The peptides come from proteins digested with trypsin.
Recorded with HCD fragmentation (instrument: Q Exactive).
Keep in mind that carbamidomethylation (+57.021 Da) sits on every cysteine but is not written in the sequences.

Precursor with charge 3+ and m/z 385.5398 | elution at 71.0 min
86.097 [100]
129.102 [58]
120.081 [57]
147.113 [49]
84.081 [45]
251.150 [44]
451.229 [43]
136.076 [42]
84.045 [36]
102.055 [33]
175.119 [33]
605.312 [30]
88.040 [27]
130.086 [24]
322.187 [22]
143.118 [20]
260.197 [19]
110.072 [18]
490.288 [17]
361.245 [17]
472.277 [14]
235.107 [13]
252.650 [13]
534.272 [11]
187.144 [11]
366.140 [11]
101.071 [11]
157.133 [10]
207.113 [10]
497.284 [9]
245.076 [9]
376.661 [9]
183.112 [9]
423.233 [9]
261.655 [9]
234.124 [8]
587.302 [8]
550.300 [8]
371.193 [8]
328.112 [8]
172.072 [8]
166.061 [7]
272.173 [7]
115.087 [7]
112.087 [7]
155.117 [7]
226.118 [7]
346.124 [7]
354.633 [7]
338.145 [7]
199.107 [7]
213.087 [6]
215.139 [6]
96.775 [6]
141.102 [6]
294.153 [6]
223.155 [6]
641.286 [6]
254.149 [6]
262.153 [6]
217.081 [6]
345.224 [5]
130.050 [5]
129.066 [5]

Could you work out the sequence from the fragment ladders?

With m/z 385.5398 and charge 3+, the precursor has a neutral mass of 1153.598 Da.

The y ladder begins at 19.018 (water plus a proton) and is read from the C-terminus:
y1 147.113: +128.095 = K
y2 260.197: +113.084 = L/I
y3 361.245: +101.048 = T
y4 490.288: +129.043 = E
y5 605.312: +115.024 = D
From the last y ion to the whole peptide (MH+): 549.29 = a gap that this step does not resolve

b series, read from the N-terminus, beginning at a proton (1.007):
b2 251.150: +250.143 = possibly H + L/I (order not shown)
b3 322.187: +71.037 = A
b4 451.229: +129.042 = E
b5 550.300: +99.071 = V

Result: [250.143]AEVDETLK, incomplete where a mass is shown. I and L are not distinguished.

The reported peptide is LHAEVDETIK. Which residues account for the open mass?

250.143 = LH (calculated 250.143)
Peptide mass: 1153.598 Da (calculated).

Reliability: 0.99
Annotated peaks:
- 147.113: y1 +K
- 260.197: y2 +I
- 361.245: y3 +T
- 490.288: y4 +E
- 605.312: y5 +D
- 251.150: b2 +LH
- 322.187: b3 +A
- 451.229: b4 +E
- 226.118: b4^2
- 550.300: b5 +V
- 129.102: y1-H2O
- 130.086: y1-NH3
- 472.277: y4-H2O
- 587.302: y5-H2O
- 294.153: y5-H2O^2
- 223.155: a2
- 423.233: a4
- 328.112: internal DET-H2O
- 338.145: internal HAE
- 346.124: internal DET
- 84.045: immonium E-H2O
- 84.081: immonium K-NH3
- 86.097: immonium L/I
- 88.040: immonium D
- 102.055: immonium E
- 110.072: immonium H